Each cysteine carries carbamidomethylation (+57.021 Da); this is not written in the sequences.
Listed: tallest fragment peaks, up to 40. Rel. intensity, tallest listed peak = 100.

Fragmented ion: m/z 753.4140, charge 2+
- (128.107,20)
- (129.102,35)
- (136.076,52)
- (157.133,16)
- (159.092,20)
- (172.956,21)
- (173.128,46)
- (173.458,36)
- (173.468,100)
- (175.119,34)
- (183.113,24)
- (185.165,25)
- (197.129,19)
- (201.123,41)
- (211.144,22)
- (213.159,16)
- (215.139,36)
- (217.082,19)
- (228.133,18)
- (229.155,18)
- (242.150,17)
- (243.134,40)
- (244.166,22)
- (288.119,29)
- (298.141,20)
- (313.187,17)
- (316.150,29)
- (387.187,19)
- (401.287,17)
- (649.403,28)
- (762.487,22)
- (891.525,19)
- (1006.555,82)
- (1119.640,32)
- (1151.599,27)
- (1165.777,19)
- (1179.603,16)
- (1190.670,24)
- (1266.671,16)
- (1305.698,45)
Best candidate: VTDALDEIFTLLR (confident, 99%)
Calculated mass: 1504.8137 Da
Explained intensity: 54%
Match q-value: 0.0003
Fragment matches:
173.128 → a2
175.119 → y1
183.113 → b2-H2O
197.129 → internal TL-H2O
201.123 → b2
215.139 → internal TL
217.082 → internal TD
243.134 → internal EI
288.119 → internal TDA
298.141 → b3-H2O
316.150 → b3
387.187 → b4
401.287 → y3
649.403 → y5
762.487 → y6
891.525 → y7
1006.555 → y8
1119.640 → y9
1190.670 → y10
1305.698 → y11

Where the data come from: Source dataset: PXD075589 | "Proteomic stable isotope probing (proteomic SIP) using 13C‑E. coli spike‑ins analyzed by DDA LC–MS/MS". Recorded for this sample: organism: mouse gut microbiome with Escherichia coli spike-in; material: feces peptides spiked with E. coli peptides; treatment: 13C-labeled E. coli peptide spike-in; dose: 2 atom% 13C. The enzyme used for digestion was trypsin. MS instrument: Orbitrap Fusion | fragmentation: HCD.